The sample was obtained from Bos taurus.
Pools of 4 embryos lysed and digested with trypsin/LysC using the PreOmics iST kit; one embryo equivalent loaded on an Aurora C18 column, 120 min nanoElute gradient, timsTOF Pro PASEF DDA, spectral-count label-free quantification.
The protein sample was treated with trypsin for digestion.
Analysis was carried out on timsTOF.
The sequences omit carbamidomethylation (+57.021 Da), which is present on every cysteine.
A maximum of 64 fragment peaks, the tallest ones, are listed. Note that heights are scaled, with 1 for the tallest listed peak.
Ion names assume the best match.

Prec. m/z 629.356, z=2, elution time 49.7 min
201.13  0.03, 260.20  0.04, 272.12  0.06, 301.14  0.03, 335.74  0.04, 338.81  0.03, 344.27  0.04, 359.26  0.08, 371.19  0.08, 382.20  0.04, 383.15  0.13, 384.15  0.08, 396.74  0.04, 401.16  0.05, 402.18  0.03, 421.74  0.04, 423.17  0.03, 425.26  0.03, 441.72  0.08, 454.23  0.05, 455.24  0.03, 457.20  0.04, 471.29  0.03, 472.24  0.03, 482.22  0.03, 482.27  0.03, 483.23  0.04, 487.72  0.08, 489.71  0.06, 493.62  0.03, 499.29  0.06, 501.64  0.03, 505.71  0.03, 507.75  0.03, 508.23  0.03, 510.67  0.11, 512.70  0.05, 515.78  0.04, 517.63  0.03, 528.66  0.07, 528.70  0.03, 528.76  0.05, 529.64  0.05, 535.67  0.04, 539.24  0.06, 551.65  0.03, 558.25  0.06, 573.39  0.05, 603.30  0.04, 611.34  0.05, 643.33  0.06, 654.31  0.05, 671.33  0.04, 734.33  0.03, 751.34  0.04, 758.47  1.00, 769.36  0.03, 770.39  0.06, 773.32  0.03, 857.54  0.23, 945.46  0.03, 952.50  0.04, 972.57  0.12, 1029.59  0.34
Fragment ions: 260.20 [y2 +IK]; 359.26 [y3 +V]; 573.39 [y5 +TL]; 758.47 [y7 +GQ]; 857.54 [y8 +V]; 972.57 [y9 +D]; 1029.59 [y10 +G]; 401.16 [b4]; 383.15 [b4-H2O]; 482.22 [b5-H2O]; 539.24 [b6-H2O]; 371.19 [int. VGDV]
Likeliest peptide: EVGDVGQTLVIK 99%
Modified residues: none; Theoretical neutral mass: 1256.6976 Da; Cleavages seen: 7 of 11; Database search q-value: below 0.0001; Source protein: non-specific serine/threonine protein kinase (SLK, G3X696); Location: 577-588; Residues whose order the peaks leave open: E1-V2, G6-Q7, T8-L9, I11-K12